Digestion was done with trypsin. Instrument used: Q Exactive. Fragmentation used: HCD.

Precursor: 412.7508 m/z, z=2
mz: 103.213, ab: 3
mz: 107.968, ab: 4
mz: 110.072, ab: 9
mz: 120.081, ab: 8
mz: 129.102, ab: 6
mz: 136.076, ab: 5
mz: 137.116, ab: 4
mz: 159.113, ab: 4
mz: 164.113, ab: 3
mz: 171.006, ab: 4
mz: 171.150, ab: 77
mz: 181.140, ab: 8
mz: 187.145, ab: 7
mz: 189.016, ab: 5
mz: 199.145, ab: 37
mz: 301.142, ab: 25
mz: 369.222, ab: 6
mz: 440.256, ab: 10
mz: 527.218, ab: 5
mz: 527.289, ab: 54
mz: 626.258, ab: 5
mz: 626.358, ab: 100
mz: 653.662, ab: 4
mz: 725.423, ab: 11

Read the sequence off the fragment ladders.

The precursor is at m/z 412.7508, its charge is 2+, and its neutral mass is 823.487 Da.

y series, read from the C-terminus, starting from water plus a proton (19.018):
y1 181.140: +162.122 = R(+6.02)
y3 369.222: +188.082 = a gap consistent with S + T
y4 440.256: +71.034 = A
y5 527.289: +87.033 = S
y6 626.358: +99.069 = V
y7 725.423: +99.065 = V
How far from the last y ion to MH+? 99.07 = V

The steps fix VVVSA(188.082 Da)R(+6), where a mass stands for residues that they leave open.

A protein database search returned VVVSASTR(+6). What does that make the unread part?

188.082: ST, 188.080 by calculation
The whole peptide comes to 823.486 Da, against 823.487 measured.

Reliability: 99%
Annotated peaks: 164.113 -> y1-NH3, 171.150 -> a2, 181.140 -> y1, 199.145 -> b2, 369.222 -> y3, 440.256 -> y4, 527.289 -> y5, 626.358 -> y6, 725.423 -> y7